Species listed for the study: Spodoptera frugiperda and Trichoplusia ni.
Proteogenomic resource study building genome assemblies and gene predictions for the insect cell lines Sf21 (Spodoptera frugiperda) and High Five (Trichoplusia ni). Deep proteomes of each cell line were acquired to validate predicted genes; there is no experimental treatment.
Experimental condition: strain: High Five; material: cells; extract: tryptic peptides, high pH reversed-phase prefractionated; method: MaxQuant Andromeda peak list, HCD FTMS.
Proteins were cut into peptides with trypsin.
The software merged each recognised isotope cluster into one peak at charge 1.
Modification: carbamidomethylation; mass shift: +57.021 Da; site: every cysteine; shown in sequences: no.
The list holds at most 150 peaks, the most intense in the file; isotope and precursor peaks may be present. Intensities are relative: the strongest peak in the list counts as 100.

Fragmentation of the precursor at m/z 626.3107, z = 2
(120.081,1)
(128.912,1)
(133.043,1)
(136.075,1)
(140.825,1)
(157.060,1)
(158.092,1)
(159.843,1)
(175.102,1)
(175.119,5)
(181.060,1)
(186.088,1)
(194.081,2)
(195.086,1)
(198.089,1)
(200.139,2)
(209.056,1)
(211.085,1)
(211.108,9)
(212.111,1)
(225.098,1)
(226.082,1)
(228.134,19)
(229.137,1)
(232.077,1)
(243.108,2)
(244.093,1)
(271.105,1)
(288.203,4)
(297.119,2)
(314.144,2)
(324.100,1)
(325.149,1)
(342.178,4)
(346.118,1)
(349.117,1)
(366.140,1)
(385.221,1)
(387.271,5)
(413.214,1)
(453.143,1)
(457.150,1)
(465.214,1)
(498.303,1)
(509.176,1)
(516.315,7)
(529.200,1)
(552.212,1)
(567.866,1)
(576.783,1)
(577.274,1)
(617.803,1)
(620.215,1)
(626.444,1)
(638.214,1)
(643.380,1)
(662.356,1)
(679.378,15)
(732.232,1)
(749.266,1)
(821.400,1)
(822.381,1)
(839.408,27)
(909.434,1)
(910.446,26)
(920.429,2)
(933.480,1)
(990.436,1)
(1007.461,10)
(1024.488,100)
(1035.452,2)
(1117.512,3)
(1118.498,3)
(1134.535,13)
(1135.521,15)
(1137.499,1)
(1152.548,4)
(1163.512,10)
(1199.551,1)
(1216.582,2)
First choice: VQNACYEVLR
Reliability: 0.99
Next best: none close
Formula: C53H86N16O17S; Species: Trichoplusia ni; Precursor neutral mass: 1250.607 Da; Stretches of unproven order: none
Peak identities:
1024.488 → y8
839.408 → y6
910.446 → y7
228.134 → b2
679.378 → y5
1135.521 → y9-NH3
1134.535 → y9-H2O
1007.461 → y8-NH3
211.108 → b2-NH3
516.315 → y4
175.119 → y1
387.271 → y3
342.178 → b3
1152.548 → y9
288.203 → y2
314.144 → int QNA
243.108 → int QN
200.139 → a2
413.214 → b4
346.118 → int NAC
133.043 → imm C(cam)
822.381 → y6-NH3
453.143 → int CYE
576.783 → y9²⁺
158.092 → y1-NH3
186.088 → int NA
229.137 → b2 M+1
552.212 → int CYEV
617.803 → parent-NH3²⁺
325.149 → b3-NH3
232.077 → int AC
385.221 → a4
662.356 → y5-NH3
212.111 → b2-NH3 M+1
324.100 → int CY
136.075 → imm Y
498.303 → y4-H2O
821.400 → y6-H2O